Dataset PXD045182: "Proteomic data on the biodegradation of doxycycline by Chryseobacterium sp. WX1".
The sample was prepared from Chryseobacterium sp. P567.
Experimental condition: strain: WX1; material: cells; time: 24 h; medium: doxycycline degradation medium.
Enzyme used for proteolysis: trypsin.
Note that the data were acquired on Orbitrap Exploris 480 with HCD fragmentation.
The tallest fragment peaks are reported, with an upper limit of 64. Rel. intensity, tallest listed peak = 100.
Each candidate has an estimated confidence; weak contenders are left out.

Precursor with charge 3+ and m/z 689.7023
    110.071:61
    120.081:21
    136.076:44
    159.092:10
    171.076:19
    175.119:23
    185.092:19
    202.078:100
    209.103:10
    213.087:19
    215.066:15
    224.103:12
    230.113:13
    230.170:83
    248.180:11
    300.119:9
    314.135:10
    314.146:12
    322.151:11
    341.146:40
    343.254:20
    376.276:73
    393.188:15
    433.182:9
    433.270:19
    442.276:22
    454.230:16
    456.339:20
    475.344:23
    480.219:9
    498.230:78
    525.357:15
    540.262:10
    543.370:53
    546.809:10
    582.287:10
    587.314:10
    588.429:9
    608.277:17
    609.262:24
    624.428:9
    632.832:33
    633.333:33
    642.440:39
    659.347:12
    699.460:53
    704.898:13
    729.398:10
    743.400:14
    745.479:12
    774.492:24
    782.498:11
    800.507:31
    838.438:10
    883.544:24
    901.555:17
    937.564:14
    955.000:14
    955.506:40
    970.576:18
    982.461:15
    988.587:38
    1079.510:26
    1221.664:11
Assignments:
- imm H, 110.071
- intact tag, 230.170
- SPD internal, 300.119
- y3, 314.146
- PSH internal, 322.151
- PDQ internal, 341.146
- b1, 343.254
- PSHA internal, 393.188
- PDQI internal, 454.230
- b2, 456.339
- y5-H2O, 480.219
- y5, 498.230
- b3-H2O, 525.357
- y10 2+, 540.262
- b3, 543.370
- PDQIQ internal, 582.287
- y6-H2O, 608.277
- y6-NH3, 609.262
- b4-H2O, 624.428
- b4, 642.440
- b5, 699.460
- b6-H2O, 782.498
- b6, 800.507
- b7-H2O, 883.544
- b7, 901.555
- b8-H2O, 970.576
- y9, 982.461
- b8, 988.587
- y10, 1079.510
Call: [TMT6plex]-LLSVGTTSPDQIQPSHAS (0.99)
Mods: a TMT 6/10/11-plex tag on the N-terminus | Molecular formula: C86[13C]4H148N23[15N]O31 | Theoretical neutral mass: 2066.0847 Da | Termini: one end was not made by the enzyme | Order not fixed by the main ion series: D10-Q13, P14-S15, H16-S18